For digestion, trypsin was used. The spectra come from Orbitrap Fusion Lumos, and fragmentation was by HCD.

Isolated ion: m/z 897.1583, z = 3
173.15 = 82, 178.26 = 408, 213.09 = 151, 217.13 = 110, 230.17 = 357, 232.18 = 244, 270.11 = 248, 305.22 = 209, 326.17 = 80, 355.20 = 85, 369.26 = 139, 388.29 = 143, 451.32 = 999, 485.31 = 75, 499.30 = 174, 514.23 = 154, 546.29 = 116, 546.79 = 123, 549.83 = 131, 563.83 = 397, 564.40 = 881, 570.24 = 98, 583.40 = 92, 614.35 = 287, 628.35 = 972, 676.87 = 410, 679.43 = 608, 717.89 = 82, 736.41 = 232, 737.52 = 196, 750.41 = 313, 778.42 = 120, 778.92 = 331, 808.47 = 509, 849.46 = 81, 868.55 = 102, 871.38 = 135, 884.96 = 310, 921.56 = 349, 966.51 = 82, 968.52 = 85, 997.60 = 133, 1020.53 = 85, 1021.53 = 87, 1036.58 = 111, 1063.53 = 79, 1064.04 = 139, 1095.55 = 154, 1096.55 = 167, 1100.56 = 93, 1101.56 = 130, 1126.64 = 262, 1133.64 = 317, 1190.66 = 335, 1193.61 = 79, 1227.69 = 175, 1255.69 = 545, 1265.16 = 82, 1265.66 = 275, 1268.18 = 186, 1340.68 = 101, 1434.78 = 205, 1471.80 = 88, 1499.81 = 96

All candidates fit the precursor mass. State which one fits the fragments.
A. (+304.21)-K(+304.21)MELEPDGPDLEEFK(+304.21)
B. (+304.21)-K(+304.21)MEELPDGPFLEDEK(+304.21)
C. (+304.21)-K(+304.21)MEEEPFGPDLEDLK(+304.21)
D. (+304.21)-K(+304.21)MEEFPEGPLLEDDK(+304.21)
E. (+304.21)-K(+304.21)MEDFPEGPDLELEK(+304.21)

Pick C, (+304.21)-K(+304.21)MEEEPFGPDLEDLK(+304.21).

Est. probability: 0.99
Marked peaks: PD internal (213.09), GPD internal (270.11), intact tag (305.22), PDL internal (326.17), b1²⁺ (369.26), y1 (451.32), b3²⁺ (499.30), PFGPD internal (514.23), b4²⁺ (563.83), y2 (564.40), PDLED internal (570.24), b5²⁺ (628.35), b6²⁺ (676.87), y3 (679.43), y10²⁺ (717.89), b1 (737.52), b7²⁺ (750.41), b8²⁺ (778.92), y4 (808.47), b2 (868.55), b10²⁺ (884.96), y5 (921.56), b3 (997.60), y6 (1036.58), b13²⁺ (1063.53), b13²⁺+i (1064.04), b4 (1126.64), y7 (1133.64), y8 (1190.66), a5 (1227.69), b5 (1255.69), y10 (1434.78), b7 (1499.81)